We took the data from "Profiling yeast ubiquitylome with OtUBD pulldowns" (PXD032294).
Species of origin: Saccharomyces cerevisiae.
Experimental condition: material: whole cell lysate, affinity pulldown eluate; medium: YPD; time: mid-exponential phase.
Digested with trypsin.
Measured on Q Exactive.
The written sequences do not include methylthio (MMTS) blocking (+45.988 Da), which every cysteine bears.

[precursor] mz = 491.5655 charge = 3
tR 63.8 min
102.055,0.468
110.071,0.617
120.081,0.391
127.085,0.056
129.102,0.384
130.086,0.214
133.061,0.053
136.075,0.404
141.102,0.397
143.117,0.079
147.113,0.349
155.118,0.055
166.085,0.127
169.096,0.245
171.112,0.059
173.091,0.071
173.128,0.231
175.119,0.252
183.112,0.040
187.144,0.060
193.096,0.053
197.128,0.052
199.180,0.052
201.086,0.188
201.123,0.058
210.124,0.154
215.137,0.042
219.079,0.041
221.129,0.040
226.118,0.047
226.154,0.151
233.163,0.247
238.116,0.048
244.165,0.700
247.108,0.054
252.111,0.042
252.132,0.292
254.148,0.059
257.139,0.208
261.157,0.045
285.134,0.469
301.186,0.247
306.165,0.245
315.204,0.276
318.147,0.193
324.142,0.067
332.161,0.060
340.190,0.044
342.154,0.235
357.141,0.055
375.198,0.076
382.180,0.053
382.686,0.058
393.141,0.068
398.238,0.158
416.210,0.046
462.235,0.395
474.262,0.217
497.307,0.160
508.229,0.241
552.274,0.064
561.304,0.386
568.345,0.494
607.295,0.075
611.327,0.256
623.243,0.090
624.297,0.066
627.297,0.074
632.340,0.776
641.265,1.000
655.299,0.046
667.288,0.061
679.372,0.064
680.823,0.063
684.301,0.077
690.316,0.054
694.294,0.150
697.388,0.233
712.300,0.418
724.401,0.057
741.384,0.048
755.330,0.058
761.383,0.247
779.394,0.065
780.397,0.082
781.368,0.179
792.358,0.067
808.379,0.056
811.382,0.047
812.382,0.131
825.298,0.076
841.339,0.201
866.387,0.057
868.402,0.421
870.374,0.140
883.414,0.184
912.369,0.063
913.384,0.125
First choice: HFGPSDAEAVM[+15.9949]APK
Confidence: 0.99
Close rivals: -
PTMs: oxidation on M11
Chemical formula: C64H97N17O21S
Theoretical neutral mass: 1471.6766 Da
Error: -1.3 ppm
Cleavages seen: 10 of 13
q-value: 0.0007
Protein match: Protein MRH1 (MRH1, Q12117)
Residues: 271-284
Species: Saccharomyces cerevisiae
Observed mass: 1471.675 Da
Peptide ends: one end was not made by the enzyme
Fragment annotation:
imm E: 102.06
imm H: 110.07
imm F: 120.08
y1-H2O: 129.10
y1-NH3: 130.09
internal AP-CO: 141.10
internal AV-CO: 143.12
y1: 147.11
internal AP: 169.10
internal AV: 171.11
internal AE-CO: 173.09
internal AE: 201.09
internal M[+15.9949]A: 219.08
y2-H2O: 226.15
y2: 244.17
internal VM[+15.9949]: 247.11
a2: 257.14
b2: 285.13
y3: 315.20
internal AVM[+15.9949]: 318.15
b3-H2O: 324.14
b3: 342.15
internal GPSD: 357.14
y4-CH4SO: 398.24
y4: 462.24
y5-CH4SO: 497.31
b5-H2O: 508.23
y5: 561.30
y6-CH4SO: 568.35
y6: 632.34
b6: 641.27
b7-H2O: 694.29
y7-CH4SO: 697.39
b7: 712.30
y7: 761.38
b8: 841.34